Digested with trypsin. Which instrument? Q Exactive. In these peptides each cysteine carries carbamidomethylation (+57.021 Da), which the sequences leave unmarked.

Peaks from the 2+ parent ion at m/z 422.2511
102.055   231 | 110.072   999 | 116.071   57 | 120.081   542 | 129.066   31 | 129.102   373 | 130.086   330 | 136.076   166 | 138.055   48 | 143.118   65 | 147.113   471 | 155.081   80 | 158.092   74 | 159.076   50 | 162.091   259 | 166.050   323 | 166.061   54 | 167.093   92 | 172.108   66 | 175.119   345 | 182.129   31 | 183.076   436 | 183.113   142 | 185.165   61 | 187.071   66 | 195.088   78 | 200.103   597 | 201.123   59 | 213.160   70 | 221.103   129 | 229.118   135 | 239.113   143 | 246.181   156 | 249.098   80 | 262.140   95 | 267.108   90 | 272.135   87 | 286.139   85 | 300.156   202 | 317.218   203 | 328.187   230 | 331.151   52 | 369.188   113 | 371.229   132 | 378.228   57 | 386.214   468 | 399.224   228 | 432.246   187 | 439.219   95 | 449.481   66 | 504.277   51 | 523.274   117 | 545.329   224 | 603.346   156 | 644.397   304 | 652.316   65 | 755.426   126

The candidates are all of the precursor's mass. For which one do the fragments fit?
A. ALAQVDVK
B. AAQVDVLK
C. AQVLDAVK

AQVLDAVK, choice C. Per candidate, the matched b and y ions number 2 for A, 1 for B and 7 for C.

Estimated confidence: near certain
Peak labels: 147.11 is y1 | 246.18 is y2 | 317.22 is y3 | 432.25 is y4 | 545.33 is y5 | 644.40 is y6 | 200.10 is b2 | 129.10 is y1-H2O | 130.09 is y1-NH3 | 755.43 is y7-NH3 | 183.08 is b2-NH3 | 172.11 is a2 | 286.14 is internal DAV | 300.16 is internal LDA | 328.19 is internal VLD | 399.22 is internal VLDA